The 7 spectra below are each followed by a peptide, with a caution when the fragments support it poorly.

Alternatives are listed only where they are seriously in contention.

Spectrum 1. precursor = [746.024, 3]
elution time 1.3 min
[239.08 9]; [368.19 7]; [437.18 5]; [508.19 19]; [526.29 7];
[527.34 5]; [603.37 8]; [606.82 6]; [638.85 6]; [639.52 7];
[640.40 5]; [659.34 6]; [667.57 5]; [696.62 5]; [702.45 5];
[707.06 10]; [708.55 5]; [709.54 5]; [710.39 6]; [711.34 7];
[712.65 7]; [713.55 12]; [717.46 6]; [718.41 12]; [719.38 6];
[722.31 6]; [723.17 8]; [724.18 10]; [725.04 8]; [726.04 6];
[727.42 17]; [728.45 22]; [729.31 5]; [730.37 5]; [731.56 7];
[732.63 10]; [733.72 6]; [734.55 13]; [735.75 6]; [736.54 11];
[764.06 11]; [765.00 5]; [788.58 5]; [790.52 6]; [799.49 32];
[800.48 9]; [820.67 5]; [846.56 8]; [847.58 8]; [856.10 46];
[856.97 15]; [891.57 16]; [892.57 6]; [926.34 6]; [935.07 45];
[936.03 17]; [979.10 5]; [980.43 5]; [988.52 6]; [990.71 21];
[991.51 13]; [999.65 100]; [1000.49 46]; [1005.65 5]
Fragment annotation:
y(5): 603.37
y(6) +D: 718.41
y(8) +GA: 846.56
y(11)^2+ +HND: 606.82
y(13)^2+ +AE: 707.06
y(14)^2+ +N: 764.06
y(15)^2+ +A: 799.49
y(16)^2+ +I: 856.10
y(17)^2+ +A: 891.57
y(18)^2+ +S: 935.07
y(19)^2+ +E: 999.65
b(2) +[Delta:H(2)C(2)]-VL: 239.08
b(3) +E: 368.19
b(5) +SA: 526.29
b(6) +I: 639.52
b(7) +A: 710.39
b(14)^2+: 724.18
b(5)-H2O: 508.19
y(6) isotope: 719.38
Proposed sequence: [Delta:H(2)C(2)]-VLESAIANAEHNDGADIDDLK
Assignment confidence: 0.70

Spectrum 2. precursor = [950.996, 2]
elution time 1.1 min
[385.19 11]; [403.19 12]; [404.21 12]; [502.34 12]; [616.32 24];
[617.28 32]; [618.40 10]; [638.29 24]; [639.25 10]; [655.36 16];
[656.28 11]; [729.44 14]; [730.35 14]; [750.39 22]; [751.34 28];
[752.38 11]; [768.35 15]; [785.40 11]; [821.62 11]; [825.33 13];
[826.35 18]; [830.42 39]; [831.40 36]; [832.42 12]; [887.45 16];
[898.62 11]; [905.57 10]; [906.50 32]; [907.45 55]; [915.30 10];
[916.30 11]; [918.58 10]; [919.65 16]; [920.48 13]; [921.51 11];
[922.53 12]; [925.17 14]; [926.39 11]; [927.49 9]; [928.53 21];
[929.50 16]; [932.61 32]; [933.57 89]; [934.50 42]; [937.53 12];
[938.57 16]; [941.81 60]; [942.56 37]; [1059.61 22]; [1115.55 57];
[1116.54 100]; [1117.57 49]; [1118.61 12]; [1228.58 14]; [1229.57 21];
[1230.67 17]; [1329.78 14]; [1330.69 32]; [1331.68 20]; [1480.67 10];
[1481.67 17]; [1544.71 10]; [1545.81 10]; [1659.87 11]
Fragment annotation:
y(3) +QQK: 403.19
y(4) +V: 502.34
y(5) +N[Deamidated]: 617.28
y(6) +L: 730.35
y(9) +LDT: 1059.61
y(10) +G: 1116.54
y(11) +L: 1229.57
y(12) +T: 1330.69
y(14) +SQ: 1545.81
y(15) +N: 1659.87
y(15)^2+: 830.42
b(7): 785.40
y(3)-H2O: 385.19
b(6)-NH3: 655.36
b(7)-NH3: 768.35
b(8)-NH3: 825.33
b(9)-H2O: 937.53
b(14)-H2O: 1480.67
b(14)-NH3: 1481.67
p-H2O^2+: 941.81
y(5) isotope: 618.40
y(10) isotope: 1117.57
y(11) isotope: 1230.67
y(12) isotope: 1331.68
Proposed sequence: QINSQTLGLDTLN[Deamidated]VQQK
Assignment confidence: 0.90
Intensity explained: 40%

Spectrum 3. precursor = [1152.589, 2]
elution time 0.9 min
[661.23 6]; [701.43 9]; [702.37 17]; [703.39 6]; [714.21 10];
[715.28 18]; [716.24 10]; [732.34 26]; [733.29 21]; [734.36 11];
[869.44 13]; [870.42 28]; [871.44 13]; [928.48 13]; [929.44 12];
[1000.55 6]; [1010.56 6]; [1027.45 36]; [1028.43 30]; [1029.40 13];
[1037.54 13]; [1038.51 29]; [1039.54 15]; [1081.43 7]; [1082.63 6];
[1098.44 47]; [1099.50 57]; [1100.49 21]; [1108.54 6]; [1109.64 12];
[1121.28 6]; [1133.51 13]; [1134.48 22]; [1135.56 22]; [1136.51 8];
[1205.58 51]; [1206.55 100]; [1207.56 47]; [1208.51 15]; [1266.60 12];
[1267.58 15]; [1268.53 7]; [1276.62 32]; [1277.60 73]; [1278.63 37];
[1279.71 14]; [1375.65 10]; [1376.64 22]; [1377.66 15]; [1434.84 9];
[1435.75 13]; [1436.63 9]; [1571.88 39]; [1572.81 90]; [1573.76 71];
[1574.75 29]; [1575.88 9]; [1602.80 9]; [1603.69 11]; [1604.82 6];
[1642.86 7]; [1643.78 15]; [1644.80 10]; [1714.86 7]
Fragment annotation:
y(6): 702.37
y(8) +PA: 870.42
y(10) +PA: 1038.51
y(11) +A: 1109.64
y(12) +P: 1206.55
y(13) +A: 1277.60
y(14) +V: 1376.64
y(16) +PV: 1572.81
y(17) +A: 1643.78
y(18) +A: 1714.86
b(6): 661.23
b(7) +A: 732.34
b(9) +PV: 928.48
b(10) +V: 1027.45
b(11) +A: 1098.44
b(13) +PA: 1266.60
b(17): 1602.80
b(7)-H2O: 714.21
b(7)-NH3: 715.28
b(10)-NH3: 1010.56
b(11)-NH3: 1081.43
y(6) isotope: 703.39
b(7)-NH3 isotope: 716.24
y(8) isotope: 871.44
b(10) isotope: 1028.43
y(10) isotope: 1039.54
b(11)-NH3 isotope: 1082.63
y(12) isotope: 1207.56
y(13) isotope: 1278.63
y(14) isotope: 1377.66
y(16) isotope: 1573.76
b(17) isotope: 1603.69
y(17) isotope: 1644.80
Proposed sequence: FGQQEAAPVVAPAPAPAPEVQ[Deamidated]TK
Assignment confidence: 0.60

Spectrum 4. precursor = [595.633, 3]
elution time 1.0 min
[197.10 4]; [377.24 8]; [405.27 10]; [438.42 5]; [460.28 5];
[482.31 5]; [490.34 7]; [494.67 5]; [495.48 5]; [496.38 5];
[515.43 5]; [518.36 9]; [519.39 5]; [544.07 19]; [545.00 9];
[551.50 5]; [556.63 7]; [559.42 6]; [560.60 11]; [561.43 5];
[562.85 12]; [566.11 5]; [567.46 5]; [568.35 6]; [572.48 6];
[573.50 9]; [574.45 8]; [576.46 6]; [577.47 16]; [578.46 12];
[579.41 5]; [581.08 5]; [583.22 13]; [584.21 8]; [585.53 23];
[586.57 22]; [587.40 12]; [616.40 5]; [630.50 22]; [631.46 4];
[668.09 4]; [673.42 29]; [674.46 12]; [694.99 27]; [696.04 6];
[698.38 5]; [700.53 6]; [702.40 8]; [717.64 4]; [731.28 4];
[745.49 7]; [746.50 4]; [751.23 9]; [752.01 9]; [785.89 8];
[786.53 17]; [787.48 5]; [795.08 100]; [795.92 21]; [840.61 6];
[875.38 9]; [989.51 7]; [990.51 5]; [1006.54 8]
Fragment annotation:
y(5): 568.35
y(6) +Y: 731.28
y(8) +GS: 875.38
y(8)^2+: 438.42
y(12)^2+: 630.50
y(13)^2+ +E: 694.99
y(14)^2+ +L: 751.23
y(15)^2+ +S: 795.08
b(2) +[Delta:H(2)C(2)]-VA: 197.10
b(6): 583.22
b(7) +D: 698.38
b(13)^2+: 673.42
Proposed sequence: [Delta:H(2)C(2)]-VASLEGDVLGSYQHGAR
Assignment confidence: 0.80

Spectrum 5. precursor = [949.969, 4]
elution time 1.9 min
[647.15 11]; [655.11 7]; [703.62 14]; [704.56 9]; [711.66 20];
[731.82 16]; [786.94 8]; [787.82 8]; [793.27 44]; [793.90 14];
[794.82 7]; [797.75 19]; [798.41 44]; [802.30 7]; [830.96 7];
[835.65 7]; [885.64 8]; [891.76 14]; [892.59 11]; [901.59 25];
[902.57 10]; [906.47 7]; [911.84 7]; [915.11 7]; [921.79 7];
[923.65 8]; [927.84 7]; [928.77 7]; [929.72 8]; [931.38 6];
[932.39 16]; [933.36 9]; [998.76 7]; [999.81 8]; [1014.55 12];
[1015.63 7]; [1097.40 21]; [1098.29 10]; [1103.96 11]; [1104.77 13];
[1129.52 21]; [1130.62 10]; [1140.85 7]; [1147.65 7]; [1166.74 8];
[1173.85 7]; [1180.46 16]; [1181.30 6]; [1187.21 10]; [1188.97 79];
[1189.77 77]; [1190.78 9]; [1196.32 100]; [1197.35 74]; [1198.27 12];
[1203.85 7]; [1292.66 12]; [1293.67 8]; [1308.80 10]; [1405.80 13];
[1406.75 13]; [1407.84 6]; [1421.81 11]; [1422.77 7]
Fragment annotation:
y(17)^2+: 891.76
y(19)^2+ +DV: 998.76
y(21)^2+ +P[Oxidation]V: 1104.77
y(23)^2+ +PS: 1196.32
y(23)^3+: 798.41
b(8): 802.30
b(9) +V: 901.59
b(10) +I: 1014.55
b(11) +D: 1129.52
b(12) +Y: 1292.66
b(13) +L: 1405.80
b(9) isotope: 902.57
b(10) isotope: 1015.63
b(11) isotope: 1130.62
b(12) isotope: 1293.67
b(13) isotope: 1406.75
Proposed sequence: GVQAM[Oxidation]LDAVIDYLPSP[Oxidation]VDVPAINGILDDGKDTPAER
Assignment confidence: 0.25
Alternatives: GVQAM[Oxidation]LDAVIDYLPSPVDVPAINGILDDGKDTP[Oxidation]AER (confidence 0.05)
These differ only in where the modification sits.

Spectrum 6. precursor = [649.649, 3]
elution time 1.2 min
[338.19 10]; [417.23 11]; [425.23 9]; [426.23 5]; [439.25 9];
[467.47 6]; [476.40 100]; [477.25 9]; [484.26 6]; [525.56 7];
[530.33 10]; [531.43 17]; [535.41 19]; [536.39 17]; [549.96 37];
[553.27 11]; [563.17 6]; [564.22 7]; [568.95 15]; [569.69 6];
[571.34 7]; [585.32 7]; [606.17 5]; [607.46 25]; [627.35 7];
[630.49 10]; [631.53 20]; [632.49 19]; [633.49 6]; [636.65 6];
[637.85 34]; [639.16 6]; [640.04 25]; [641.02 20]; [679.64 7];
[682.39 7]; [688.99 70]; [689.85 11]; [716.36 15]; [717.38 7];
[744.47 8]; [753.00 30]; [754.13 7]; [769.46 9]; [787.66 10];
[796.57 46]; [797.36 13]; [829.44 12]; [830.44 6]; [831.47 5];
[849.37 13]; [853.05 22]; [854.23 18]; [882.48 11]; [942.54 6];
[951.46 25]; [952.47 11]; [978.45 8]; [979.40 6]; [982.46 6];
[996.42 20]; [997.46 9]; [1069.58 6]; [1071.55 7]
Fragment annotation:
y(4): 484.26
y(5) +T: 585.32
y(6) +D[Dehydrated]: 682.39
y(7) +D: 797.36
y(9) +PG: 951.46
y(9)^2+: 476.40
y(10)^2+ +F: 549.96
y(11)^2+ +D: 607.46
y(12)^2+ +Y: 688.99
y(13)^2+ +Q: 753.00
y(14)^2+ +S: 796.57
y(15)^2+ +L: 853.05
b(5): 571.34
b(7) +YD: 849.37
b(8) +F: 996.42
b(3)-H2O: 338.19
b(4)-H2O: 425.23
b(5)-H2O: 553.27
b(6)-H2O: 716.36
b(8)-H2O: 978.45
y(9) isotope: 952.47
b(8) isotope: 997.46
Proposed sequence: ELLSQYDFPGDD[Dehydrated]TPIVR
Assignment confidence: 0.60
Alternatives: ELLSQYDFPGD[Dehydrated]DTPIVR (confidence 0.20); ELLSQYDFPGDDT[Dehydrated]PIVR (confidence 0.10)
These differ only in where the modification sits.

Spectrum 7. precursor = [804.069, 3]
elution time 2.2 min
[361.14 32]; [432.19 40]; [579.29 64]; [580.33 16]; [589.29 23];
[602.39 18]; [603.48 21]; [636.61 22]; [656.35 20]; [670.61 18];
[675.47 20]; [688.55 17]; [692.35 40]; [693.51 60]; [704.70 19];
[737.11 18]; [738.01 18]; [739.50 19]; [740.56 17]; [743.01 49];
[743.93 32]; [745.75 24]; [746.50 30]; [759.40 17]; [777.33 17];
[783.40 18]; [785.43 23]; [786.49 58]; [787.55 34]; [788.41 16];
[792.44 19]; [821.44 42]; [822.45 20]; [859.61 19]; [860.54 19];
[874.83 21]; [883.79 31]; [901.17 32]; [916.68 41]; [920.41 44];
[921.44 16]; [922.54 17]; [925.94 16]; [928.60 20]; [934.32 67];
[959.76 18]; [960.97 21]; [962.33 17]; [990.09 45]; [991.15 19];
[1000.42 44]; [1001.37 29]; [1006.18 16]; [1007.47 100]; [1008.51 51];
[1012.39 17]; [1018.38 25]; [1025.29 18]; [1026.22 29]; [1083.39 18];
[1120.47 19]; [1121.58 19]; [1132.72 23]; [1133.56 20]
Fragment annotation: none
Proposed sequence: no reliable match

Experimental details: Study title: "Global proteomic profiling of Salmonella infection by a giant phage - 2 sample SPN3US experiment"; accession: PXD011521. The enzyme used for digestion was trypsin. Measurements were performed with LTQ Orbitrap Velos as the instrument. Fragments were measured at unit resolution, so match them within 0.5 m/z.